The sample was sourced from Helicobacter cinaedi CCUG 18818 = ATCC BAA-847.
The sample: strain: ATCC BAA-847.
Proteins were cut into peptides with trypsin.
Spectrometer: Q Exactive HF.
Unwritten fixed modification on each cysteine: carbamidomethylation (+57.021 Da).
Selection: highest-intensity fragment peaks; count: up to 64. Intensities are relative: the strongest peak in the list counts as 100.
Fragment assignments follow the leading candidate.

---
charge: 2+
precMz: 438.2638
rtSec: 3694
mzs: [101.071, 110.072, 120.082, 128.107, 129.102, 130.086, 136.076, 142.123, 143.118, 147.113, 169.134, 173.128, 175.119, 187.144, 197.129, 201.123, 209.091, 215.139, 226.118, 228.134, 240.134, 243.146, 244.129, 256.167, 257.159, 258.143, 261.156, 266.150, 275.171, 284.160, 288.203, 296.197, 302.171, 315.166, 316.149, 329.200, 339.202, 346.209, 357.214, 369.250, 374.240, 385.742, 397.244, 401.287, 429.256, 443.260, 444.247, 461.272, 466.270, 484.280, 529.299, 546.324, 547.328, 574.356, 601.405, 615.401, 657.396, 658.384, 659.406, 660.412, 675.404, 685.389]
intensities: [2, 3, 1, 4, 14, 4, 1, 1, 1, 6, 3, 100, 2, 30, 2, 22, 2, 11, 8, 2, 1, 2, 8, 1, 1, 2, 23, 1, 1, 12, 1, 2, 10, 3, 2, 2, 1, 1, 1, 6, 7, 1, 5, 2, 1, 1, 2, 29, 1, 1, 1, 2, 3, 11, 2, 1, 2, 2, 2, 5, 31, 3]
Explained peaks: 147.113 is y_1 | 261.156 is y_2 | 374.240 is y_3 | 461.272 is y_4 | 574.356 is y_5 | 675.404 is y_6 | 201.123 is b_2 | 302.171 is b_3 | 129.102 is y_1-H2O | 130.086 is y_1-NH3 | 243.146 is y_2-H2O | 244.129 is y_2-NH3 | 357.214 is y_3-NH3 | 443.260 is y_4-H2O | 444.247 is y_4-NH3 | 657.396 is y_6-H2O | 329.200 is y_6-H2O 2+ | 385.742 is y_7-H2O 2+ | 284.160 is b_3-H2O | 397.244 is b_4-H2O | 484.280 is b_5-H2O | 173.128 is a_2 | 429.256 is prec-H2O 2+ | 187.144 is internal-LT-CO | 197.129 is internal-LT-H2O | 215.139 is internal-LT | 228.134 is internal-LN | 315.166 is internal-SLN
ID: SLTISLNK
Estimated confidence: 99%
Other contenders: nothing close
Calculated monoisotopic mass: 874.5124 Da; Error: +0.8 ppm; Intensity explained: 82%; Bonds covered: 6 of 7; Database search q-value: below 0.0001; Species: Helicobacter cinaedi